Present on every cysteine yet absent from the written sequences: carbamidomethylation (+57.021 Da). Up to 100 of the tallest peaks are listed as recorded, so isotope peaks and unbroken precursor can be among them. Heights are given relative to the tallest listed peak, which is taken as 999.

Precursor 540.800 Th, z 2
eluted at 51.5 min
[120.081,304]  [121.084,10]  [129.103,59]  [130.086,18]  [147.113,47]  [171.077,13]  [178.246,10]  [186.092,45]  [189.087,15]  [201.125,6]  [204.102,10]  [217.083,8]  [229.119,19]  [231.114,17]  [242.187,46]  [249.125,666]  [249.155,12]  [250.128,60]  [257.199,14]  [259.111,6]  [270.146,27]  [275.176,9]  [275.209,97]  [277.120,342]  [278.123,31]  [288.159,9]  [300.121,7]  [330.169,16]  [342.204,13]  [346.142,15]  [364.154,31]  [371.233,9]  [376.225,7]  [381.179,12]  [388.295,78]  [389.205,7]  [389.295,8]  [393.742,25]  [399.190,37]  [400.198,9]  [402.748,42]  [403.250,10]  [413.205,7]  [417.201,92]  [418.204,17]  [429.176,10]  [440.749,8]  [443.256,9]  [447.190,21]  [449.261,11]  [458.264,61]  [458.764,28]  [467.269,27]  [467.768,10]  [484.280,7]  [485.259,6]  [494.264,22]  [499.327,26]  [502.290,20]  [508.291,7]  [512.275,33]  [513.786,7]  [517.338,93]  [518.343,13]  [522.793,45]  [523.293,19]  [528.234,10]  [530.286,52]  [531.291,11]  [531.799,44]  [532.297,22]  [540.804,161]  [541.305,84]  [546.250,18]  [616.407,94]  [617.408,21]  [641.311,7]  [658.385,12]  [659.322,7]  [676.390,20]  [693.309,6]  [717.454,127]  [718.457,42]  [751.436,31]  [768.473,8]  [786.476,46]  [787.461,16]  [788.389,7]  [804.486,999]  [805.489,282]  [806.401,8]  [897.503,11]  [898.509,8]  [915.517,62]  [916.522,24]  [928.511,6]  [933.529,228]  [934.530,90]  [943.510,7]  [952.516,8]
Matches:
* FESTVELKK: very high, 99%
Modified residues: none | Molecular formula: C49H81N11O16 | Monoisotopic mass: 1079.5863 Da | Backbone bonds with an ion: 8 of 8 | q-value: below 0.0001 | Neutral mass: 1079.585 Da
Fragment matches:
- 147.113: y1
- 275.209: y2
- 388.295: y3
- 517.338: y4
- 616.407: y5
- 717.454: y6
- 804.486: y7
- 402.748: y7^2
- 933.529: y8
- 467.269: y8^2
- 277.120: b2
- 364.154: b3
- 693.309: b6
- 806.401: b7
- 129.103: y1-H2O
- 130.086: y1-NH3
- 257.199: y2-H2O
- 499.327: y4-H2O
- 786.476: y7-H2O
- 787.461: y7-NH3
- 393.742: y7-H2O^2
- 915.517: y8-H2O
- 458.264: y8-H2O^2
- 259.111: b2-H2O
- 346.142: b3-H2O
- 447.190: b4-H2O
- 788.389: b7-H2O
- 249.125: a2
- 531.799: parent-H2O^2
- 540.804: parent^2
- 171.077: internal ST-H2O
- 189.087: internal ST
- 201.125: internal TV
- 217.083: internal ES
- 229.119: internal VE
- 242.187: internal LK
- 270.146: internal STV-H2O
- 288.159: internal STV
- 330.169: internal TVE
- 342.204: internal VEL
- 371.233: internal ELK
- 417.201: internal ESTV
- 443.256: internal TVEL
- 120.081: imm F
- 121.084: imm F isotope
- 250.128: a2 isotope
- 278.123: b2 isotope
- 389.295: y3 isotope
- 403.250: y7^2 isotope
- 418.204: internal ESTV isotope
- 458.764: y8-H2O^2 isotope
- 467.768: y8^2 isotope
- 518.343: y4 isotope
- 532.297: parent-H2O^2 isotope
- 541.305: parent^2 isotope
- 617.408: y5 isotope
- 718.457: y6 isotope
- 805.489: y7 isotope
- 916.522: y8-H2O isotope
- 934.530: y8 isotope

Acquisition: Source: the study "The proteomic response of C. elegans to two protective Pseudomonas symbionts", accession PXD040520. The sample under study is from Caenorhabditis elegans. Sample conditions: material: whole body; genotype: wild type; treatment: Pseudomonas lurida MYb11; time: 12 h post L4 (young adult); medium: peptone-free medium plates. The enzyme used for digestion was trypsin. These are HCD spectra acquired on Orbitrap Fusion Lumos.